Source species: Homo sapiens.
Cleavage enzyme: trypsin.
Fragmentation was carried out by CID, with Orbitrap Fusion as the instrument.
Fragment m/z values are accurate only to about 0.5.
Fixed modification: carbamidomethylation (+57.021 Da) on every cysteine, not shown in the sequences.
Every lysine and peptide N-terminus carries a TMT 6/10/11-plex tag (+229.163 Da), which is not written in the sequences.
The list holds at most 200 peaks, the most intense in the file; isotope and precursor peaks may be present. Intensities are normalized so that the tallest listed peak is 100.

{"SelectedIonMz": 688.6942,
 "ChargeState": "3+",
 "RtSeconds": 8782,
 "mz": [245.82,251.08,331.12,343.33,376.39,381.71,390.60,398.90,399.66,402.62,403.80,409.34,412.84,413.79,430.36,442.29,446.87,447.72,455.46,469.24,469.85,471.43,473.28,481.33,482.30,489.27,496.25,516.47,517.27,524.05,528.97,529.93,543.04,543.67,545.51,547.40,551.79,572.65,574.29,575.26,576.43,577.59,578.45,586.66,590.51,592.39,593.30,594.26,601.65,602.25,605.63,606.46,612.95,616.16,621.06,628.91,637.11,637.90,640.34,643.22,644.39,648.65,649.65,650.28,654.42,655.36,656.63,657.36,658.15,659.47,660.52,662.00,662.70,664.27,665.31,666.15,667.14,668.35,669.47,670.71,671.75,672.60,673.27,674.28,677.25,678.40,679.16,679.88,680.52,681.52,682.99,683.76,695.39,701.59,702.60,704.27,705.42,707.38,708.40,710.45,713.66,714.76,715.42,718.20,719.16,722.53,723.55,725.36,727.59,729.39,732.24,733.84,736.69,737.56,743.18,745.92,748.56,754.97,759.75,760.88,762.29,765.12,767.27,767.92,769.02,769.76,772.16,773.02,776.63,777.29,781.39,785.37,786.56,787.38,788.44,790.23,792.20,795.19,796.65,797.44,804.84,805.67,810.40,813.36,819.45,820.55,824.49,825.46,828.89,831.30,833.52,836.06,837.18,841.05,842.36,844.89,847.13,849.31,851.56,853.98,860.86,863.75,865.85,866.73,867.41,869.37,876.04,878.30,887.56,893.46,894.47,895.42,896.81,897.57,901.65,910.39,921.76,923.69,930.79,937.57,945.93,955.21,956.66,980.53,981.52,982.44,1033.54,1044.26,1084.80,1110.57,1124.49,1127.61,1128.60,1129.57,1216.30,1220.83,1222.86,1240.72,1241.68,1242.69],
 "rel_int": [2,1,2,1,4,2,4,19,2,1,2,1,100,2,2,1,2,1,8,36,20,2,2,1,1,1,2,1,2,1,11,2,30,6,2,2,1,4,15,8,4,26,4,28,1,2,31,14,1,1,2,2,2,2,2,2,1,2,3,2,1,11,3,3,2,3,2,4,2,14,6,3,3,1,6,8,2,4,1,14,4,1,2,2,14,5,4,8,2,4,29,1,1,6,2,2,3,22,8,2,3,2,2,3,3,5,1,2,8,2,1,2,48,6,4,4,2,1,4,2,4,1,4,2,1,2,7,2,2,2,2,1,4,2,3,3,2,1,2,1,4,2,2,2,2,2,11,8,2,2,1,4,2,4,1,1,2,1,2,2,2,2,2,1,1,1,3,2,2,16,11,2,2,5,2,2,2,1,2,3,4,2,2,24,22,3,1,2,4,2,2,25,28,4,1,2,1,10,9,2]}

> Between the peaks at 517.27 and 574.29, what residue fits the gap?
Subtraction gives 57.02, which matches the residue mass of glycine (G) (57.02).

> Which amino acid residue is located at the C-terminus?
It is arginine (R).

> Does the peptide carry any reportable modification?
No, none to report.

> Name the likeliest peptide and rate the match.
1. TWGLHLFSWNPSYAR [high]

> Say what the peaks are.
y4 at 496.25, y5 at 593.30, y6 at 707.38, y7 at 893.46, y8 at 980.53, y9 at 1127.61, y10 at 1240.72, y12²⁺ at 745.92, b2 at 517.27, b3 at 574.29, b5 at 824.49, b5²⁺ at 412.84, b6 at 937.57, b6²⁺ at 469.24, b7²⁺ at 543.04, b8²⁺ at 586.66, b10²⁺ at 736.69, b8-H2O²⁺ at 577.59, b10-H2O²⁺ at 727.59, a4 at 659.47, parent-H2O³⁺ at 682.99, y5 isotope at 594.26, y6 isotope at 708.40, y7 isotope at 894.47, y10 isotope at 1241.68